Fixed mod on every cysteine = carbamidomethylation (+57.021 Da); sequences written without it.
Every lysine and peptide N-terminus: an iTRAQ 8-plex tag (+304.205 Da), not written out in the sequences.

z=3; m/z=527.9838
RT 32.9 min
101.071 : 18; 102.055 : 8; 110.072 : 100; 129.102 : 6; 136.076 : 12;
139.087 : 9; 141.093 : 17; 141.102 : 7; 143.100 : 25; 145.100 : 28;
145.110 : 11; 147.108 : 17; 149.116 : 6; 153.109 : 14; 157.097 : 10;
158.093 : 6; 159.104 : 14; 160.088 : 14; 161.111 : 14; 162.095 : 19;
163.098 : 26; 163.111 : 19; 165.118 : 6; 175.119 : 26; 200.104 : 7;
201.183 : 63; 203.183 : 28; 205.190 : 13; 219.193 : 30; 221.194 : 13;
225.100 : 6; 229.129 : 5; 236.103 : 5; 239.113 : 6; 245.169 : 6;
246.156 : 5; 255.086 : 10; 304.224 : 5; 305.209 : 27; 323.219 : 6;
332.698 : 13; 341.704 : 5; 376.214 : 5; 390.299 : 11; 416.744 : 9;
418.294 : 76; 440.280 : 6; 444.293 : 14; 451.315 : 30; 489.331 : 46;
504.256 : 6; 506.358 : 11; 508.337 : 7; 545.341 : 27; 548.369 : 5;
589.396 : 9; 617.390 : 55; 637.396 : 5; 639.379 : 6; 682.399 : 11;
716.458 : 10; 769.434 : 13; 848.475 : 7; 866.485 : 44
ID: LAQVPSHTVVAR
Match confidence: confident
PTMs: only the fixed ones
Calculated monoisotopic mass: 1580.9305 Da
Intensity explained: 48%
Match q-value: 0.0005
Protein: Serotransferrin (TF, P02787)
Taxon: Homo sapiens
Order not fixed by the main ion series: none
Ions assigned:
m/z 175.119: y1+
m/z 246.156: y2+
m/z 444.293: y4+
m/z 545.341: y5+
m/z 682.399: y6+
m/z 341.704: y6++
m/z 769.434: y7+
m/z 866.485: y8+
m/z 418.294: b1+
m/z 489.331: b2+
m/z 617.390: b3+
m/z 716.458: b4+
m/z 158.093: y1-NH3+
m/z 229.129: y2-NH3+
m/z 332.698: y6-H2O++
m/z 376.214: y7-H2O++
m/z 848.475: y8-H2O+
m/z 390.299: a1+
m/z 589.396: a3+
m/z 200.104: AQ internal
m/z 225.100: SH internal
m/z 239.113: HT internal
m/z 101.071: Q immonium
m/z 110.072: H immonium

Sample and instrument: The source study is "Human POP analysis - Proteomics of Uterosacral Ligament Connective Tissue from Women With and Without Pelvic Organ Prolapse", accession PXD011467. In terms of species, the sample is from Homo sapiens. Sample conditions: material: uterosacral ligament connective tissue. enzyme=trypsin. Acquired on Q Exactive.